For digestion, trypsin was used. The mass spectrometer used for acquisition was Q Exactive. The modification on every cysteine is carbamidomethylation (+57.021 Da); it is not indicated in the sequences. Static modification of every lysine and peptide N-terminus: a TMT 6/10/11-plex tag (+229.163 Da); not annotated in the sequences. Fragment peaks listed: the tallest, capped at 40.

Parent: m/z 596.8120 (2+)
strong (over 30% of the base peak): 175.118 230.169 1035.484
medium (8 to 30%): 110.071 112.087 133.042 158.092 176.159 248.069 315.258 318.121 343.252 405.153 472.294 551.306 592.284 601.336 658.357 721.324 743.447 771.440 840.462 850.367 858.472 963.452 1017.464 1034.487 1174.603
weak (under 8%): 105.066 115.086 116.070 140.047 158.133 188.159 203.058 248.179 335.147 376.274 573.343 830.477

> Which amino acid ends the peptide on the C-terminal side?
Arginine [R].

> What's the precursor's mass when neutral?
The value is 1191.609 Da, the product of (m/z − 1.00728) and 2.

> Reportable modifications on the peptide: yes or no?
No, none to report.

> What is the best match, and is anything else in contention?
IEEGLSCR - secure

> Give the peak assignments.
175.118 -> y1 +R | 335.147 -> y2 +C | 592.284 -> y5 +GLS | 721.324 -> y6 +E | 850.367 -> y7 +E | 343.252 -> b1 +I | 472.294 -> b2 +E | 601.336 -> b3 +E | 658.357 -> b4 +G | 771.440 -> b5 +L | 858.472 -> b6 +S | 158.092 -> y1-NH3 | 318.121 -> y2-NH3 | 405.153 -> y3-NH3 | 840.462 -> b6-H2O | 315.258 -> a1 | 573.343 -> a3 | 743.447 -> a5 | 830.477 -> a6 | 248.069 -> SC internal | 112.087 -> immonium R-NH3 | 133.042 -> immonium C(cam) | 230.169 -> intact tag

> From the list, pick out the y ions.
y1, y2, y5, y6 and y7.

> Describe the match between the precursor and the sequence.
The calculated m/z equals 596.8133; accordingly, the error equals -2.2 ppm.

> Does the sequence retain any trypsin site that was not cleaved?
No, none.

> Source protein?
FAM124 domain-containing protein (NEMVEDRAFT_v1g244535, A7SDN5), residues 404 to 411.